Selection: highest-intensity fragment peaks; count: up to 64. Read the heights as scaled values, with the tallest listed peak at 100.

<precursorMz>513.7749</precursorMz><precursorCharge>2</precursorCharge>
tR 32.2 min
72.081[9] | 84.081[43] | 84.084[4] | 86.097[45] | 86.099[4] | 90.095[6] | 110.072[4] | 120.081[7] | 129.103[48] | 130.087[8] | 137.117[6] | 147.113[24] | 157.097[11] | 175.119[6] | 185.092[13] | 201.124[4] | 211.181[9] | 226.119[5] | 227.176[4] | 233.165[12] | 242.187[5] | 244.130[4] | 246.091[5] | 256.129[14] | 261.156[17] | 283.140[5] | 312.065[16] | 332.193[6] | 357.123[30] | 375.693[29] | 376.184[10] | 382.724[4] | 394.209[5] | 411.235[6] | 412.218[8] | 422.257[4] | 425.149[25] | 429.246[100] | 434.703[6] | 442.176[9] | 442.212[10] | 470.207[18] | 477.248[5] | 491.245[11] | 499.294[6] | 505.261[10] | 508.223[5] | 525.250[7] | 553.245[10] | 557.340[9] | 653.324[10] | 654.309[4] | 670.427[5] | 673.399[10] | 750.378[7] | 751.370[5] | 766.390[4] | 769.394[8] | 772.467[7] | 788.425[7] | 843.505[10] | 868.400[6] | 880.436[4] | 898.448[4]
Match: C[Nethylmaleimide]QLKPANK 99%
Mods: N-ethylmaleimide on C1; Chemical formula: C44H75N13O13S; Error: +2.4 ppm; Backbone bonds with an ion: 6 of 7; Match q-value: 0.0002; Protein match: Replication protein A 70 kDa DNA-binding subunit (RPA1, Q24492); Residues: 242-249; Organism: Drosophila melanogaster; Observed mass: 1025.535 Da; Stretches of unproven order: C1-Q2
Peak assignments: y4 429.246; y1-H2O 129.103; L/I immonium 86.097; K-NH3 immonium 84.081; b2 357.123; y1 147.113; b3 470.207; y2 261.156; a3 442.212; p-NH3²⁺ 505.261; y5 557.340; y1-NH3 130.087; y4-NH3 412.218; y3 332.193; y4-H2O 411.235; internal PAN 283.140; y6 670.427; b6 766.390; b7 880.436; y2-NH3 244.130

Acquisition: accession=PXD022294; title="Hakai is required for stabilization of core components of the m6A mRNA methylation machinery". Organism of origin: Drosophila melanogaster. Experimental condition: strain: S2R+; material: cells; silac mix: Hakai knockdown (heavy) vs lacZ control knockdown (light), forward. Digestion protease: trypsin. Setup: Q Exactive Plus, HCD.